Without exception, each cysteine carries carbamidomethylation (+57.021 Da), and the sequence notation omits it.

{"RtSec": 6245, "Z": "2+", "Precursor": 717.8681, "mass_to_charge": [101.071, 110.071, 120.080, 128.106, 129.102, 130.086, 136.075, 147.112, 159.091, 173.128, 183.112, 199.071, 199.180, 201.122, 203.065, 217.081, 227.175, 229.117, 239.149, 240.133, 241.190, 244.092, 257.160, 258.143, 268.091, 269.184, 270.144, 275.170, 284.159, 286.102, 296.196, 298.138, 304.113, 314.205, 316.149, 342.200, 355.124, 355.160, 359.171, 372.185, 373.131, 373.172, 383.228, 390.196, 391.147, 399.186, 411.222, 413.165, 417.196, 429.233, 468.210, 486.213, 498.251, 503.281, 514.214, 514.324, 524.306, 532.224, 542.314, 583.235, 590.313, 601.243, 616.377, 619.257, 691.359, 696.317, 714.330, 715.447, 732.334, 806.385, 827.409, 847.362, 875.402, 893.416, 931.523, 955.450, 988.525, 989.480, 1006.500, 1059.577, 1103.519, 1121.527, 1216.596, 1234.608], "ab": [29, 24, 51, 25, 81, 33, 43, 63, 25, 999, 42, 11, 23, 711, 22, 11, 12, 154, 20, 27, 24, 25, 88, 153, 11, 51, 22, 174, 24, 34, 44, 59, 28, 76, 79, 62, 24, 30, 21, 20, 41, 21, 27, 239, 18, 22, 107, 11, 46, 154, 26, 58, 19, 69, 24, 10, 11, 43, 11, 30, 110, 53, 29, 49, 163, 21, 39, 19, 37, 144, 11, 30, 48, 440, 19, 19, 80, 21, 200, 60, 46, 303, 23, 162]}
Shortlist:
* SLLDLSDTSIDQK: confident, 99%
Modifications: none
Molecular formula: C60H103N15O25
Monoisotopic mass: 1433.7250 Da
Precursor mass error: -2.3 ppm
Share of listed intensity explained: 82%
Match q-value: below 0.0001
Residues whose order the peaks leave open: S1-L2
Peak labels:
* 101.071 = imm. Q
* 129.102 = y1-H2O
* 130.086 = y1-NH3
* 147.112 = y1
* 173.128 = a2
* 183.112 = b2-H2O
* 199.071 = DT-H2O internal
* 199.180 = LL-CO internal
* 201.122 = b2
* 203.065 = SD internal
* 217.081 = DT internal
* 227.175 = LL internal
* 229.117 = LD internal
* 244.092 = DQ internal
* 257.160 = y2-H2O
* 258.143 = y2-NH3
* 275.170 = y2
* 286.102 = SDT-H2O internal
* 296.196 = b3-H2O
* 298.138 = DLS-H2O internal
* 304.113 = SDT internal
* 314.205 = b3
* 316.149 = DLS internal
* 342.200 = LLD internal
* 372.185 = y3-H2O
* 373.172 = y3-NH3
* 390.196 = y3
* 391.147 = SDTS internal
* 411.222 = b4-H2O
* 417.196 = LSDT internal
* 429.233 = b4
* 503.281 = y4
* 514.324 = a5
* 524.306 = b5-H2O
* 542.314 = b5
* 590.313 = y5
* 691.359 = y6
* 806.385 = y7
* 827.409 = b8-H2O
* 875.402 = y8-H2O
* 893.416 = y8
* 989.480 = y9-NH3
* 1006.500 = y9
* 1103.519 = y10-H2O
* 1121.527 = y10
* 1216.596 = y11-H2O
* 1234.608 = y11

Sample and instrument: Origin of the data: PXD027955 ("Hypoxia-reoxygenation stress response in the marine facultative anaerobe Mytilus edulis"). organism=Mytilus edulis. Cleaved with trypsin. Spectra from Q Exactive.